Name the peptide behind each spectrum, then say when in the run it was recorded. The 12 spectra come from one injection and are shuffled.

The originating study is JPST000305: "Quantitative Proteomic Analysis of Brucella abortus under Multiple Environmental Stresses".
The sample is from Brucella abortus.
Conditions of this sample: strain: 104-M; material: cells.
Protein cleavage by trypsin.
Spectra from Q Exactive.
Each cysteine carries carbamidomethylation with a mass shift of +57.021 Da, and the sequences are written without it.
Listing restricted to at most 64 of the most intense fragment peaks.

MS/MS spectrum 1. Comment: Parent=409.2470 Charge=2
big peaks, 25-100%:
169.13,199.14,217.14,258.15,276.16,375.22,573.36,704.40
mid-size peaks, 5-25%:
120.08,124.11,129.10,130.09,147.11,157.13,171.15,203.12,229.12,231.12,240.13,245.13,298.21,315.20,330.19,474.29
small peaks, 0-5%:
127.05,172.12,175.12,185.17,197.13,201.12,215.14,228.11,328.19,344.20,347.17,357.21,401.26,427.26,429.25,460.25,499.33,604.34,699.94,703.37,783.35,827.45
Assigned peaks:
ion	m/z
y1-18	129.10
y1-17	130.09
y1	147.11
int VV-28	171.15
int VV	199.14
int VE-28	201.12
int MV-28	203.12
a2	217.14
int VE	229.12
int MV	231.12
b2	245.13
y2-18	258.15
y2	276.16
int VVV	298.21
int VVE	328.19
int MVV	330.19
b3	344.20
y3-18	357.21
y3	375.22
int VVVE	427.26
int MVVV	429.25
y4	474.29
y5	573.36
y6	704.40
Potential peptides: {"LMVVVEK": 0.99}
Eluted at 35.7 min

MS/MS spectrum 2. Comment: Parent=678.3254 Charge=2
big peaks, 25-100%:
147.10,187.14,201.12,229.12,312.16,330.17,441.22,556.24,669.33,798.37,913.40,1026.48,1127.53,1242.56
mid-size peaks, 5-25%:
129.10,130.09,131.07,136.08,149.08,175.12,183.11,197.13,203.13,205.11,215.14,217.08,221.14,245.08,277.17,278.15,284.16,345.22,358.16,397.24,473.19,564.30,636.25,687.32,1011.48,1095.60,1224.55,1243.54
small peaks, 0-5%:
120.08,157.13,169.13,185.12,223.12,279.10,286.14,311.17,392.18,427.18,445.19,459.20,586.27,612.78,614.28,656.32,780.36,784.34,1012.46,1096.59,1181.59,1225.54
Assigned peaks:
ion	m/z
y1-17	130.09
immonium Y	136.08
int TL-18	197.13
a2	201.12
int TL	215.14
int DT	217.08
b2	229.12
int DE	245.08
y2	278.15
int DY	279.10
b3-18	312.16
b3	330.17
int LDE	358.16
int LDY	392.18
y3	441.22
int DTLD	445.19
int DELD	473.19
y4	556.24
y10-18^2+	612.78
y5	669.33
b6	687.32
y6-18	780.36
y6	798.37
y7	913.40
y8	1026.48
y9	1127.53
y10-18	1224.55
y10-17	1225.54
y10	1242.56
Potential peptides: {"IDTLDELDYMK": 0.99}
Eluted at 57.0 min

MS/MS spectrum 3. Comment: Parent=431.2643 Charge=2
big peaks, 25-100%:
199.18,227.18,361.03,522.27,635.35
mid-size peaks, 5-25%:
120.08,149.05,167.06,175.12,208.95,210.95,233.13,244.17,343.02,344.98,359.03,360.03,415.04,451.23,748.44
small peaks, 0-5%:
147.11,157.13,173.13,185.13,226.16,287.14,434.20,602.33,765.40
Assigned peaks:
ion	m/z
immonium F	120.08
int LA-28	157.13
y1	175.12
int LA	185.13
a2	199.18
b2	227.18
y2-17	287.14
y3-17	434.20
y3	451.23
y4	522.27
y5	635.35
y6	748.44
Potential peptides: {"LLLAFER": 0.99}
Eluted at 54.1 min

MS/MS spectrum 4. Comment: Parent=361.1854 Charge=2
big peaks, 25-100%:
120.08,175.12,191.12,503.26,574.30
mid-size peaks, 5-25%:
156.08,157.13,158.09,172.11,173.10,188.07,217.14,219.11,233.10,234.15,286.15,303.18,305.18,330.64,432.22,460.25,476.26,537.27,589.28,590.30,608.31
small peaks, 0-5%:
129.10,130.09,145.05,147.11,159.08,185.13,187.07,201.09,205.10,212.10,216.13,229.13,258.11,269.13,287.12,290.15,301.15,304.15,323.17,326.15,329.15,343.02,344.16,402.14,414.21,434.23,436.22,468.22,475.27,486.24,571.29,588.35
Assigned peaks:
ion	m/z
immonium F	120.08
y1-17	158.09
int EG-28	159.08
y1	175.12
int EG	187.07
a2	191.12
int AE	201.09
b2	219.11
y2-17	229.13
int AEG	258.11
b3	290.15
y3	303.18
int AAEG	329.15
y4-18	414.21
y4	432.22
y5-17	486.24
y5	503.26
y6	574.30
Potential peptides: {"FAAEGAR": 0.99}
Eluted at 15.7 min

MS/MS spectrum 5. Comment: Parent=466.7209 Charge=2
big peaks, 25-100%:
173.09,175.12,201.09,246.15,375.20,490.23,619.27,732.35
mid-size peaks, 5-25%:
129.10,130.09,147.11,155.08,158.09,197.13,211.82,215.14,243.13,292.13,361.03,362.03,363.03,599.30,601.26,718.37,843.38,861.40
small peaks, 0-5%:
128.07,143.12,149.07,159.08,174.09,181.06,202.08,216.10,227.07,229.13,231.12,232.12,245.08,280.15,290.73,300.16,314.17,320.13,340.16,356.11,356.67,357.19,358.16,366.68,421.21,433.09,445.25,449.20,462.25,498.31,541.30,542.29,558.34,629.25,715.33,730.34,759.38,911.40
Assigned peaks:
ion	m/z
y1-17	158.09
a2	173.09
a2 iso1	174.09
y1	175.12
b2	201.09
int EI-28	215.14
int ED-18	227.07
y2-17	229.13
int EI	243.13
int ED	245.08
y2	246.15
b3	314.17
y3-18	357.19
int IED	358.16
y6^2+	366.68
y3	375.20
y4	490.23
y5-18	601.26
y5	619.27
y6-17	715.33
y6	732.35
y7-18	843.38
y7	861.40
Potential peptides: {"AEIEDEAR": 0.99}
Eluted at 17.5 min

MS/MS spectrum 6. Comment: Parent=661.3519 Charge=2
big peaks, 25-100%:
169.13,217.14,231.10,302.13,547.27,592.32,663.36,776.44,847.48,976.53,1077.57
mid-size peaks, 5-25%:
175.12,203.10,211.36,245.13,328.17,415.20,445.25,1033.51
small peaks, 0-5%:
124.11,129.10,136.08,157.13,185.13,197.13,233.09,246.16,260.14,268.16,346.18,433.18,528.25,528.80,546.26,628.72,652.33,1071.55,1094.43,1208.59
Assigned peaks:
ion	m/z
int AI-28	157.13
y1	175.12
int AI	185.13
int TE-28	203.10
a2	217.14
int TE	231.10
int MT	233.09
b2	245.13
y2	246.16
int TEA	302.13
b3-18	328.17
b3	346.18
int MTEA	433.18
y4	445.25
b5-18	528.25
b5	546.26
y5	592.32
y6	663.36
y7	776.44
y8	847.48
y9	976.53
y10	1077.57
Potential peptides: {"LMTEAIAFAQAR": 0.99}
Eluted at 53.5 min

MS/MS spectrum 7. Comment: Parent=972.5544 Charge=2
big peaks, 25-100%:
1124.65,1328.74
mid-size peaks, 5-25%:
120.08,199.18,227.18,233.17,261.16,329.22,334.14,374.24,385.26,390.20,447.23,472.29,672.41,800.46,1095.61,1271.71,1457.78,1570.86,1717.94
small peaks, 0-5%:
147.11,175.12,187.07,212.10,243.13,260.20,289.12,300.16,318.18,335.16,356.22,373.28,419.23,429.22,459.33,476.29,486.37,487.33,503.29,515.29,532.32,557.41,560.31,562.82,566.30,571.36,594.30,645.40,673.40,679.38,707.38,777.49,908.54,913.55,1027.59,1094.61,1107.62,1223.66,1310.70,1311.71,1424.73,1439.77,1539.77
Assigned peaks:
ion	m/z
immonium F	120.08
y1	175.12
a2	199.18
int PN	212.10
b2	227.18
int IF-28	233.17
int LE	243.13
int IF	261.16
int LEG	300.16
b3	374.24
y3	385.26
int FLE	390.20
int FLEG	447.23
a4	459.33
y4	472.29
b4	487.33
int IFLE	503.29
y10^2+	562.82
y5	571.36
a6	645.40
y6	672.41
b6	673.40
y7	800.46
y8	913.55
y9	1027.59
y10-17	1107.62
y10	1124.65
y11	1271.71
y12-17	1311.71
y12	1328.74
y13-18	1439.77
y13	1457.78
y14	1570.86
y15	1717.94
Potential peptides: {"IIFLEGFPNLQTVSPLR": 0.99}
Further peaks fit a co-eluting peptide: DAFADNSQWMGYALLLK (2+, m/z 971.98): y1 147.11, b2 187.07, y2 260.20, b3 334.14, y3 373.28, y4 486.37, y5 557.41, y7 777.49, y9 1094.61
Eluted at 77.2 min

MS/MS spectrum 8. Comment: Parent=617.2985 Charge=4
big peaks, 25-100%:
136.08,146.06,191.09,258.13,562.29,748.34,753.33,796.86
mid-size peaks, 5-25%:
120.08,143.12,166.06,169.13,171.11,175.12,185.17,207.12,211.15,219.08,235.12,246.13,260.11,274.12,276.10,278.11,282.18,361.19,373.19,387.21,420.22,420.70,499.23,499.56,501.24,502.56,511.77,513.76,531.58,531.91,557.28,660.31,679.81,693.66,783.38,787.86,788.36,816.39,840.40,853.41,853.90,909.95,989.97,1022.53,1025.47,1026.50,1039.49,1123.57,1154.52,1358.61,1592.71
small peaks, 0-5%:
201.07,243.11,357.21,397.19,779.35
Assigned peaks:
ion	m/z
immonium F	120.08
int GL-28	143.12
int GL	171.11
y1	175.12
a2	191.09
b2-18	201.07
int PH-28	207.12
b2	219.08
int PH	235.12
int CL-28	246.13
int VC	260.11
int CL	274.12
b3	276.10
int SGLV	357.21
int LVC	373.19
int CLL	387.21
y4	420.22
y8^2+	420.70
y14^3+	499.23
y14^3+ iso1	499.56
y15^3+	531.58
y15^3+ iso1	531.91
y5	557.28
y18^3+	660.31
y13^2+	679.81
y14^2+	748.34
y7	783.38
y15-18^2+	787.86
y15-17^2+	788.36
y15^2+	796.86
y8	840.40
y16^2+	853.41
y17^2+	909.95
y18^2+	989.97
y10	1025.47
y19^2+	1039.49
y11	1154.52
y13	1358.61
y15	1592.71
Potential peptides: {"MSGLVCLLPHGFEGQGPEHSSAR": 0.99}
Eluted at 57.2 min

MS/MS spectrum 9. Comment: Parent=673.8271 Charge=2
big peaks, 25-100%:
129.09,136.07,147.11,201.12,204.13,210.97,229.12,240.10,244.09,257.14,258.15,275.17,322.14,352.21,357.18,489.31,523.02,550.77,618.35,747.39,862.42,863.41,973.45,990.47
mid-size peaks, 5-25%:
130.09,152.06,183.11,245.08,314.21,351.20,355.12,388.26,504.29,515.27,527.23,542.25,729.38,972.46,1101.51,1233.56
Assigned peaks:
ion	m/z
y1-17	130.09
y1	147.11
a2	201.12
b2	229.12
int DQ	244.09
int DE	245.08
y2-17	258.15
y2	275.17
b3	357.18
y3	388.26
y4	489.31
y9-18^2+	550.77
y5	618.35
y6-18	729.38
y6	747.39
y7	862.42
y8-18	972.46
y8-17	973.45
y8	990.47
y9-17	1101.51
y10	1233.56
Potential peptides: {"LDQQDEETLQK": 0.99}
Eluted at 22.4 min

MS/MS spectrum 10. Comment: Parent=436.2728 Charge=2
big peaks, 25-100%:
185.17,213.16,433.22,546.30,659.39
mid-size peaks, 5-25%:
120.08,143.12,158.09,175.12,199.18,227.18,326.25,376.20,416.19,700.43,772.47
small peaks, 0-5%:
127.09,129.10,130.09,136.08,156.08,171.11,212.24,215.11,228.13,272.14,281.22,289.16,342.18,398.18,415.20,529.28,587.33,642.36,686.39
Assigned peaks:
ion	m/z
int IG-28	143.12
y1-17	158.09
int IG	171.11
y1	175.12
a2	185.17
int LL-28	199.18
b2	213.16
y2-17	215.11
int LL	227.18
y3-17	272.14
y3	289.16
b3	326.25
y4	376.20
y5-18	415.20
y5-17	416.19
y5	433.22
y6-17	529.28
y6	546.30
y7-17	642.36
y7	659.39
y8	772.47
Potential peptides: {"VLLIGSGGR": 0.99}
Eluted at 38.9 min

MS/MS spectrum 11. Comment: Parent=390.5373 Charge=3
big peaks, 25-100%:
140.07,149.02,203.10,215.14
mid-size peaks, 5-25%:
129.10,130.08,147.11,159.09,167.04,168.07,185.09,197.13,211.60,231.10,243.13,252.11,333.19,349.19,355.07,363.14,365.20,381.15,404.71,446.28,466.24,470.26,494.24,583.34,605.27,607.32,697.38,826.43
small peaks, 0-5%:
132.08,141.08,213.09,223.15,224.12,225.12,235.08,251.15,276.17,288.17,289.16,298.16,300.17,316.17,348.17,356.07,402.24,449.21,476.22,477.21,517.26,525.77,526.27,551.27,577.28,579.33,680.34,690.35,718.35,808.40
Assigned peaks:
ion	m/z
y1-18	129.10
y1-17	130.08
y1	147.11
immonium W	159.09
a2	203.10
b2-18	213.09
b2	231.10
y2-17	316.17
y2	333.19
y5^2+	349.19
int ENH-18	363.14
int NHL	365.20
int ENH	381.15
y6-18^2+	404.71
y3	446.28
y7^2+	470.26
int LENH	494.24
y8-18^2+	525.77
y8-18^2+ iso1	526.27
y4	583.34
y5	697.38
y6-18	808.40
y6	826.43
Potential peptides: {"TELENHLWK": 0.99}
Eluted at 37.5 min

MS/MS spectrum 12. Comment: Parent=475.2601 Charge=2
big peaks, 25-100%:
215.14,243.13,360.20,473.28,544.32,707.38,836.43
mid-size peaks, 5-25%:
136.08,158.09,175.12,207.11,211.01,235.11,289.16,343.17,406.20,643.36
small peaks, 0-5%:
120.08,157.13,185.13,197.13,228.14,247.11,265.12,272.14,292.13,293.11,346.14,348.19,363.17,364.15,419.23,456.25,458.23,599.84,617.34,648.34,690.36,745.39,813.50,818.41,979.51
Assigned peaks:
ion	m/z
immonium Y	136.08
int AL-28	157.13
y1-17	158.09
y1	175.12
int AL	185.13
a2	215.14
b2	243.13
int EY-28	265.12
y3-17	272.14
y3	289.16
int EY	293.11
y4-17	343.17
int EYA-18	346.14
int YAL	348.19
y4	360.20
int EYA	364.15
b3	406.20
int YALA	419.23
y5-17	456.25
y5	473.28
y6	544.32
y7-17	690.36
y7	707.38
y8-18	818.41
y8	836.43
Potential peptides: {"IEYALAGGR": 0.99}
Eluted at 34.3 min